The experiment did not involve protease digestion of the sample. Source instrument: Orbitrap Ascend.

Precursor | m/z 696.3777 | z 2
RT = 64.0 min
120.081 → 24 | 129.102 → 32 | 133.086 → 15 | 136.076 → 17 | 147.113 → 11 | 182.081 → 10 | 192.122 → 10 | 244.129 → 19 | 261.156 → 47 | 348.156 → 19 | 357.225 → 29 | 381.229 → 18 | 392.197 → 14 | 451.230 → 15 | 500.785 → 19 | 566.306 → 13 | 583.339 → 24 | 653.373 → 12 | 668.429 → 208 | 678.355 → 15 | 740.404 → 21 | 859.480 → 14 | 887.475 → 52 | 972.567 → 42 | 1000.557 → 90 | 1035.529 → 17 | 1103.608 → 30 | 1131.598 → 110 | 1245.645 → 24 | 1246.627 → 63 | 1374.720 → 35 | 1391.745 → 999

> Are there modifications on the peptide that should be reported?
Nope.

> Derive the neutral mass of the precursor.
The calculation (m/z − 1.00728) × 2 returns 1390.741 Da.

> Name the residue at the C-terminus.
K, lysine.

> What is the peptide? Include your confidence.
SLRPAQSFLMNK (0.99)

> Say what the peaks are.
147.113: y(1) | 261.156: y(2) | 392.197: y(3) | 1035.529: y(9) | 357.225: b(3) | 653.373: b(6) | 740.404: b(7) | 887.475: b(8) | 1000.557: b(9) | 500.785: b(9)^2+ | 1131.598: b(10) | 566.306: b(10)^2+ | 1245.645: b(11) | 129.102: y(1)-18 | 244.129: y(2)-17 | 859.480: a(8) | 972.567: a(9) | 1103.608: a(10) | 1391.745: prec | 120.081: imm F

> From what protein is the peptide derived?
Eukaryotic translation initiation factor 4 gamma 2 (EIF4G2, P78344), residues 473 to 484.

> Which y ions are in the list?
y1, y2, y3 and y9.

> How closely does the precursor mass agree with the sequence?
A theoretical m/z of 696.3768 puts the error at +1.3 ppm.

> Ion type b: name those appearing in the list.
b3, b6, b7, b8, b9, b10 and b11.